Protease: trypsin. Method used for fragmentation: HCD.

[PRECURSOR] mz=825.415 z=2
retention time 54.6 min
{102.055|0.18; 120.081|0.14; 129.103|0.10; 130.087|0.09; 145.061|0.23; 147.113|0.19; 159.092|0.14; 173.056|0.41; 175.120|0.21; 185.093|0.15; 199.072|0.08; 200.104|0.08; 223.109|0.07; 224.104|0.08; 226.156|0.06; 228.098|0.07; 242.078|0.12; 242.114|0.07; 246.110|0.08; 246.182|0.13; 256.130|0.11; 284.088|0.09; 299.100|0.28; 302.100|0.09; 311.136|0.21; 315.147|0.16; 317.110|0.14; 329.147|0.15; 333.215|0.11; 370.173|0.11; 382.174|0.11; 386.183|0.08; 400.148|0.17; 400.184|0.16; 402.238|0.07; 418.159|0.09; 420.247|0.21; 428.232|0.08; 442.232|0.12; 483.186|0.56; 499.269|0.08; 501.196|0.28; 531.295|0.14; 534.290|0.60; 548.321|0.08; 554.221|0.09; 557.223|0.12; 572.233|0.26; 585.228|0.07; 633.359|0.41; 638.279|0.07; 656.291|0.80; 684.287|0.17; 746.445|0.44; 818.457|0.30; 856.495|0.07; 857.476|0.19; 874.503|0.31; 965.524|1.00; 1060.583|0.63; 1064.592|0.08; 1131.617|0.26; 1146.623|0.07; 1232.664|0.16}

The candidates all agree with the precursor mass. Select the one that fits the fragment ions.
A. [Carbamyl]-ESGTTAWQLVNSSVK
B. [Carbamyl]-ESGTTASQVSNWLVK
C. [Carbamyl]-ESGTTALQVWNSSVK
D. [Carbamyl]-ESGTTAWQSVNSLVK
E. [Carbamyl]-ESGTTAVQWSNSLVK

A, peptide [Carbamyl]-ESGTTAWQLVNSSVK.

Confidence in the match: confident
Fragment annotation: Imm-E at 102.055; y1-H2O at 129.103; y1-NH3 at 130.087; a1 at 145.061; y1 at 147.113; Imm-W at 159.092; b1 at 173.056; internal-SGT-H2O at 228.098; b2-H2O at 242.078; internal-SGT at 246.110; y2 at 246.182; b3-H2O at 299.100; internal-WQ at 315.147; b3 at 317.110; y3 at 333.215; internal-AWQ at 386.183; b4-H2O at 400.148; y4-H2O at 402.238; b4 at 418.159; y4 at 420.247; internal-WQL at 428.232; internal-AWQL at 499.269; b5-H2O at 501.196; y5 at 534.290; b6-H2O at 572.233; y6 at 633.359; y7 at 746.445; y8-H2O at 856.495; y8-NH3 at 857.476; y8 at 874.503; y9 at 1060.583; y10 at 1131.617; y11 at 1232.664